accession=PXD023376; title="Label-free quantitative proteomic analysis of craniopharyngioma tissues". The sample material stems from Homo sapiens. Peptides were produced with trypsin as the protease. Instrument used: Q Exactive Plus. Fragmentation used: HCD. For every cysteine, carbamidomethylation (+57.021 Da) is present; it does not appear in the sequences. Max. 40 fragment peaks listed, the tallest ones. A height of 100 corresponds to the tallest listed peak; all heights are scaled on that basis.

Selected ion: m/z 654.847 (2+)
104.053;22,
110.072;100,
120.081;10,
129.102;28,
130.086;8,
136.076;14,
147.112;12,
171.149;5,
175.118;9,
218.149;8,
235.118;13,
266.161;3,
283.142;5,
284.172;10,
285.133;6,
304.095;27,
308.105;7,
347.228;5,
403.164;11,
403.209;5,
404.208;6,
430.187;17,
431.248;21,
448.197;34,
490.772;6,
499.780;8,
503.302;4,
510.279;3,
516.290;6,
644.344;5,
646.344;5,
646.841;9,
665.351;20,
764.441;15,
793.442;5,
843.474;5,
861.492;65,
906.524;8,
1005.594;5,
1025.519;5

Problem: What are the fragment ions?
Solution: 147.11 = y1; 218.15 = y2; 764.44 = y7; 861.49 = y8; 431.25 = y8^2; 499.78 = y9^2; 448.20 = b3; 129.10 = y1-H2O; 130.09 = y1-NH3; 430.19 = b3-H2O; 283.14 = a2; 235.12 = int. HP; 285.13 = int. FH; 403.21 = int. HPPA; 516.29 = int. PPAHL; 110.07 = imm H; 120.08 = imm F; 136.08 = imm Y

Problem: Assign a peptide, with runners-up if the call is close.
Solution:
- YFHPPAHLQAK (secure, 99%)

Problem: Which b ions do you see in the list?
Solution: b3.